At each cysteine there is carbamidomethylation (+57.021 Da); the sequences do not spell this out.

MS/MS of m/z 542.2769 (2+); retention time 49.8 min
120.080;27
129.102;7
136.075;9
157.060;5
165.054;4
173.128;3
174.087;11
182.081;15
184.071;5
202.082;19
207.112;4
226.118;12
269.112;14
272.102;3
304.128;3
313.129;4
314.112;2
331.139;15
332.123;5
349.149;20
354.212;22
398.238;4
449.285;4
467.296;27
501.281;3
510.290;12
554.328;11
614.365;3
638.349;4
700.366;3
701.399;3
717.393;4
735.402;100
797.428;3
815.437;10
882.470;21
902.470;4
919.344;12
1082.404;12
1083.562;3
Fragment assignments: 735.402 [y6]; 467.296 [PQKI internal]; 120.080 [imm. F]; 354.212 [PQK internal]; 882.470 [y7]; 349.149 [b3]; 202.082 [b2]; 182.081 [y1]; 331.139 [b3-H2O]; 269.112 [y2]; 226.118 [PQ internal]; 510.290 [y4]; 554.328 [PQKIS internal]; 174.087 [a2]; 815.437 [b7]; 136.075 [imm. Y]; 332.123 [b3-NH3]; 184.071 [b2-H2O]; 902.470 [b8]; 638.349 [y5]; 717.393 [y6-H2O]; 797.428 [b7-H2O]; 501.281 [FPQK internal]
Shortlist:
1. NSFPQKISY - 99%
Mods: none; Bond coverage: 6 of 8; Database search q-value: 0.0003; From protein: Serine/threonine-protein kinase VRK2 (VRK2, Q86Y07); Order not shown by the fragments: N1-S2, K6-I7

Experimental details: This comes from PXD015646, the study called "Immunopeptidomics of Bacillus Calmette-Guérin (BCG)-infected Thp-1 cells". Conditions of this sample: organism: Homo sapiens infected with Mycobacterium bovis BCG; strain: THP-1; material: macrophage-like cells (PMA-differentiated); treatment: infection with BCG-GFP; extract: HLA class I-bound peptides (W6/32 immunoprecipitation); fraction: pooled odd HPLC fractions. The experiment did not involve protease digestion of the sample. Acquisition was done on Orbitrap Fusion Lumos.